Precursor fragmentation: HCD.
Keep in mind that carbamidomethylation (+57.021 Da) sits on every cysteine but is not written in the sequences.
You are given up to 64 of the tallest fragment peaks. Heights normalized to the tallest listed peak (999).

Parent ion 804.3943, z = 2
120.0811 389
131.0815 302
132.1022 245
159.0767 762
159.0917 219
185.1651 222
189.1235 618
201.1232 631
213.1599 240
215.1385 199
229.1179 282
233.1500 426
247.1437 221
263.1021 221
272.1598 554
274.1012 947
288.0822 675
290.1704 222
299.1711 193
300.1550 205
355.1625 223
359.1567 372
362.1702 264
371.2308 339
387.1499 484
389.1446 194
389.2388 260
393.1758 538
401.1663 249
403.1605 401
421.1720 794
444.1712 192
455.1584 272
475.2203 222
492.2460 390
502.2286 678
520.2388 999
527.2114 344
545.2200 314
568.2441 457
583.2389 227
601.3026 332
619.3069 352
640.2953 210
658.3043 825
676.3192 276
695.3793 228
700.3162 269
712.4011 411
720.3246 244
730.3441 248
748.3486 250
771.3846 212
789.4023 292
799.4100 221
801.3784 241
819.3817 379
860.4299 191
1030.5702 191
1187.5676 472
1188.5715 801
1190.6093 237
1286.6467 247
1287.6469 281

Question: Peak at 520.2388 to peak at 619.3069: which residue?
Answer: The gap comes to 99.0681. The residue that fits is valine (V), residue mass 99.0684.

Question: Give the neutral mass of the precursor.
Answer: 1606.774 Da; that is (m/z − 1.00728) times 2.

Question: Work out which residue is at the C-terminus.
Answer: L/I = leucine or isoleucine.

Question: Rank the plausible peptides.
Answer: SADFVVEAIGDDVGTL
Confidence in the match: 99%

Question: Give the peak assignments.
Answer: 120.0811 imm. F, 131.0815 a2, 132.1022 y1, 159.0767 b2, 201.1232 internal VE-CO, 215.1385 y2-H2O, 229.1179 internal VE, 233.1500 y2, 247.1437 internal FV, 263.1021 internal DF, 272.1598 y3-H2O, 274.1012 b3, 288.0822 internal GDD, 290.1704 y3, 300.1550 internal VEA, 362.1702 internal DFV, 371.2308 y4-H2O, 387.1499 internal GDDV, 389.2388 y4, 393.1758 a4, 401.1663 internal IGDD, 403.1605 b4-H2O, 421.1720 b4, 492.2460 a5, 502.2286 b5-H2O, 520.2388 b5, 601.3026 b6-H2O, 619.3069 b6, 658.3043 y7-H2O, 676.3192 y7, 730.3441 b7-H2O, 748.3486 b7, 771.3846 y8-H2O, 789.4023 y8, 801.3784 b8-H2O, 819.3817 b8, 860.4299 y9